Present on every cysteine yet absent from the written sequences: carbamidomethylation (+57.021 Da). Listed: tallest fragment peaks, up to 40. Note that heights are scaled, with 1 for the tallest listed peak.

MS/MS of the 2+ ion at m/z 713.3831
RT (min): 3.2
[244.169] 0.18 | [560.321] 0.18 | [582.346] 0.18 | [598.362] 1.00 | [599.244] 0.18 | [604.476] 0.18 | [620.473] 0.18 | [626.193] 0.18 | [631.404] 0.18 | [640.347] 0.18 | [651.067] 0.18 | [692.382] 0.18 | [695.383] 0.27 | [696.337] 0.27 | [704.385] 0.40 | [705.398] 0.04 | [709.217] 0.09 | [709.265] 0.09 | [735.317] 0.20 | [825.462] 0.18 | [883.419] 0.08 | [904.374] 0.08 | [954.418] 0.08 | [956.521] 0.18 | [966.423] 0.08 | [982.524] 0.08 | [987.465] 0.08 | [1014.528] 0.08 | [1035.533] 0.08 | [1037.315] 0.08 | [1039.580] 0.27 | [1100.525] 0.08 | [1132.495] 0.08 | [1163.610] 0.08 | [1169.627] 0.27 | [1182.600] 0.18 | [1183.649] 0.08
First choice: KEEPKESKPEPK [90%]
Molecular formula: C62H104N16O22; Mass error: +0.4 ppm; Intensity explained: 38%; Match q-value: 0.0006; Observed mass: 1424.752 Da; Residues the ladder does not order: K1-E3, P4-S7, P9-E10
Peak identities: 244.169: y2, 598.362: y5, 1039.580: y9, 956.521: b8, 1182.600: b10, 640.347: b11++, 1035.533: b9-H2O, 704.385: prec-H2O++

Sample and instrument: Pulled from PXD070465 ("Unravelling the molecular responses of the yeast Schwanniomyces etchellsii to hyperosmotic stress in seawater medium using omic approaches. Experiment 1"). Recorded for this sample: organism: Schwanniomyces etchellsii; strain: CECT 11406; material: yeast cells. Digest: trypsin. Tandem mass spectra were obtained on TripleTOF 6600+.